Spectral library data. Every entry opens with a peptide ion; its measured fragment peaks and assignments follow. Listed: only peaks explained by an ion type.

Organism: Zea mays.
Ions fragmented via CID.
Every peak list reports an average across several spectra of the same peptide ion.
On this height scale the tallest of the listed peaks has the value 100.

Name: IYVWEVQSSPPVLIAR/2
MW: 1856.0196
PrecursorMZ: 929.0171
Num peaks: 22
277.149 9 b2
376.218 17 b3
472.318 9 y4
562.291 33 b4
578.254 9 internal YVWE
663.338 12 a5
668.434 9 y6
691.334 43 b5
741.398 29 y13^2
762.401 11 a6
765.487 100 y7
790.405 42 b6
852.519 39 y8
918.461 18 b7
939.549 59 y9
1005.485 16 b8
1067.607 55 y10
1074.510 11 b9-18
1075.517 12 b9-18 13C
1092.519 14 b9
1166.677 30 y11
1295.711 16 y12
How sure: confident

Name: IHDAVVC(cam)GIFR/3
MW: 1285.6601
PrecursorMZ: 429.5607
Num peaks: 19
253.087 6 internal HD
322.180 7 y2
324.120 9 internal HDA
366.170 11 b3
409.209 6 a4
419.198 5 b4-18
423.188 18 internal HDAV
435.258 9 y3
437.205 43 b4
492.287 57 y4
508.280 25 a5
518.273 4 b5-18
536.276 37 b5
607.347 4 a6
635.284 16 y5-17
635.340 16 b6
652.315 100 y5
751.377 22 y6
852.378 8 b8
How sure: confident

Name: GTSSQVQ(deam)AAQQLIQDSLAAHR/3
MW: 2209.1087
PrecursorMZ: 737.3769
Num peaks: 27
312.171 19 y2
315.124 14 b4-18
333.136 13 b4
383.215 21 y3
440.711 16 y8-17^2
444.185 14 b5-17
542.253 13 b6-18
560.255 20 b6
626.332 23 y11^2
654.360 23 y6
690.361 18 y12^2
725.878 34 y13^2
731.361 25 prec-18^3
731.703 40 prec-17^3
761.400 26 y14^2
761.899 40 y14^2 13C
769.392 31 y7
816.921 37 y15-18^2
817.417 58 y15-17^2
825.931 100 y15^2
831.394 15 b9
875.464 56 y16^2
897.440 58 y8
983.000 16 y18^2
1026.522 37 y19^2
1087.516 13 b11
1200.593 13 b12
How sure: fairly confident

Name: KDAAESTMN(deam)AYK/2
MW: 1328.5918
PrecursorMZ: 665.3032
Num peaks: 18
310.170 38 y2
381.206 50 y3
496.232 62 y4
515.237 38 b5
627.272 31 y5
656.291 54 prec-18^2
656.782 100 prec-17^2
703.317 21 b7
728.318 26 y6
815.349 73 y7
834.355 38 b8
944.390 54 y8
949.379 49 b9
1015.430 52 y9
1020.418 55 b10
1086.465 49 y10
1183.479 19 b11
1201.489 61 y11
How sure: confident